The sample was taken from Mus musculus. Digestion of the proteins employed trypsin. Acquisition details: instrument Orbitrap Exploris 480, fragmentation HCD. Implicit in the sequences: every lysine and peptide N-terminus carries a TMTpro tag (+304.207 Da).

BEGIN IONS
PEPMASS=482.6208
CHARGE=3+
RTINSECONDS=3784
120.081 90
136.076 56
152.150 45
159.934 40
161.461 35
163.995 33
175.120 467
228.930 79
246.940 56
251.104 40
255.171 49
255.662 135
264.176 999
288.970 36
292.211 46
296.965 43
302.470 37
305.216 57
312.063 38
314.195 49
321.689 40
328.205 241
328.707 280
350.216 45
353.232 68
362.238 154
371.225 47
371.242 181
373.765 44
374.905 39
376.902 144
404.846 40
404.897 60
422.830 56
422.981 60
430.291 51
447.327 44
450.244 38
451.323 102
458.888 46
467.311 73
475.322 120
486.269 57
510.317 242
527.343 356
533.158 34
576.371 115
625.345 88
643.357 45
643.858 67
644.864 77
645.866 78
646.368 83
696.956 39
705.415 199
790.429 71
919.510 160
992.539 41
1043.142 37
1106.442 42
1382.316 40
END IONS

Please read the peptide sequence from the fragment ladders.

Taking the precursor at m/z 482.6208 with its charge of 3+, we get a neutral mass of 1444.841 Da.

For the y series, read from the C-terminus and start from water plus a proton (19.018):
y1 175.120: +156.102 = R
y3 430.291: +255.171 = possibly R + V (order not shown)
y4 527.343: +97.052 = P
Taking the last y ion from MH+ leaves 918.50 = an open gap

Stepping through the b ions from the N-terminus, beginning from a proton (1.007):
b1 362.238: +361.231 = G with the terminal +304.21
b2 475.322: +113.084 = L/I
b3 576.371: +101.049 = T
b4 705.415: +129.044 = E
b6 919.510: +214.095 = possibly D + V (order not shown)

Putting the steps together: GLTE{214.095}P{255.171}R. This is not a full sequence. Any L could be I.

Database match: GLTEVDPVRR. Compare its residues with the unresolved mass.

214.095 Da is VD, whose residues add up to 214.095.
255.171 Da is VR, whose residues add up to 255.170.
Whole peptide: calculated 1444.832 Da, measured 1444.841.

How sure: 99%
Ions assigned: 175.120 -> y1, 255.662 -> y4-NH3++, 264.176 -> y4++, 305.216 -> cleaved tag, 314.195 -> y2-NH3, 321.689 -> y5++, 353.232 -> PVR internal, 362.238 -> b1, 371.225 -> y6++, 430.291 -> y3, 447.327 -> a2, 475.322 -> b2, 486.269 -> y8++, 510.317 -> y4-NH3, 527.343 -> y4, 576.371 -> b3, 625.345 -> y5-NH3, 705.415 -> b4, 919.510 -> b6